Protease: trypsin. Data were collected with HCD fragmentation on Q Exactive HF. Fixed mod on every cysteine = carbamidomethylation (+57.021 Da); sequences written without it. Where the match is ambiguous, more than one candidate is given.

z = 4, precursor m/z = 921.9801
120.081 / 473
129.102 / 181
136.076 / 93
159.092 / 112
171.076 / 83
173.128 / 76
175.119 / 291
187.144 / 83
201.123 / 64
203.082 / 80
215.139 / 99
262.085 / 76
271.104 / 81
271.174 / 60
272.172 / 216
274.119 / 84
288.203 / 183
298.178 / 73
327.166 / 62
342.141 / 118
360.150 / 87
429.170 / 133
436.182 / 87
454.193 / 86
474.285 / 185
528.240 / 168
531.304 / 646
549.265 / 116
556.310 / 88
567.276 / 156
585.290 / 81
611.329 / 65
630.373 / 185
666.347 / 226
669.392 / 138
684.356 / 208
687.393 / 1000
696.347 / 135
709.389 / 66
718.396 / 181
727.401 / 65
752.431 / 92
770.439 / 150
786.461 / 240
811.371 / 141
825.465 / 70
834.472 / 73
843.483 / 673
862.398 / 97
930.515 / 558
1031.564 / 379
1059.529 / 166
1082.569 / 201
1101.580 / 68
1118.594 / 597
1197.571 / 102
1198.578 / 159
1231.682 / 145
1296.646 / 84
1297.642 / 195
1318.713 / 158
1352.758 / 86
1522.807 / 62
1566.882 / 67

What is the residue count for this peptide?
The peptide has 35 residues.

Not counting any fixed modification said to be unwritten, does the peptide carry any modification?
None.

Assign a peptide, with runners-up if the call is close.
ESGPTLVKPTQTLTLTCTFSGFSLSTSGVGVGWIR
How sure: high
Not ruled out: none in contention

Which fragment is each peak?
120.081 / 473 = F immonium
129.102 / 181 = ?
136.076 / 93 = ?
159.092 / 112 = W immonium
171.076 / 83 = ?
173.128 / 76 = internal SL-CO
175.119 / 291 = y1
187.144 / 83 = internal TL-CO
201.123 / 64 = internal SL
203.082 / 80 = ?
215.139 / 99 = internal TL
262.085 / 76 = internal TC
271.104 / 81 = ?
271.174 / 60 = y2-NH3
272.172 / 216 = ?
274.119 / 84 = ?
288.203 / 183 = y2
298.178 / 73 = ?
327.166 / 62 = internal PTQ
342.141 / 118 = ?
360.150 / 87 = ?
429.170 / 133 = ?
436.182 / 87 = ?
454.193 / 86 = b5-H2O
474.285 / 185 = y3
528.240 / 168 = ?
531.304 / 646 = y4
549.265 / 116 = ?
556.310 / 88 = ?
567.276 / 156 = b6-H2O
585.290 / 81 = b6
611.329 / 65 = b12-H2O²⁺
630.373 / 185 = y5
666.347 / 226 = b7-H2O
669.392 / 138 = ?
684.356 / 208 = b7
687.393 / 1000 = y6
696.347 / 135 = ?
709.389 / 66 = ?
718.396 / 181 = b14-H2O²⁺
727.401 / 65 = b14²⁺
752.431 / 92 = ?
770.439 / 150 = ?
786.461 / 240 = y7
811.371 / 141 = ?
825.465 / 70 = b16-H2O²⁺
834.472 / 73 = b16²⁺
843.483 / 673 = y8
862.398 / 97 = ?
930.515 / 558 = y9
1031.564 / 379 = y10
1059.529 / 166 = ?
1082.569 / 201 = ?
1101.580 / 68 = y11-NH3
1118.594 / 597 = y11
1197.571 / 102 = ?
1198.578 / 159 = ?
1231.682 / 145 = y12
1296.646 / 84 = ?
1297.642 / 195 = ?
1318.713 / 158 = y13
1352.758 / 86 = b13
1522.807 / 62 = y15
1566.882 / 67 = b15

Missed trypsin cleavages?
Zero missed sites.

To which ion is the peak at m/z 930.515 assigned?
The m/z 930.515 peak is y9, meaning the last 9 residues (SGVGVGWIR), charge 1+.